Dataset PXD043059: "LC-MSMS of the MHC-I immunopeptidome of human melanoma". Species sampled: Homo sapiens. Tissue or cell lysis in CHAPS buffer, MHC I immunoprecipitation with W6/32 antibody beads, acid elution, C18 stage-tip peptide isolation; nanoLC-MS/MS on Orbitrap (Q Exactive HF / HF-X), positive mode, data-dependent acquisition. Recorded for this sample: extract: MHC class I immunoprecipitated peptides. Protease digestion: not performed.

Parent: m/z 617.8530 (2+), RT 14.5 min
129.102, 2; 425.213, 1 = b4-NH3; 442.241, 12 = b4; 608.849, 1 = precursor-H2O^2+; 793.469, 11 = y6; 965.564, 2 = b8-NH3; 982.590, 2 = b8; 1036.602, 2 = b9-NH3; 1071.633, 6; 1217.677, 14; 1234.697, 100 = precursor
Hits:
1. RVADQRKKAY 60%
Neutral mass: 1233.691 Da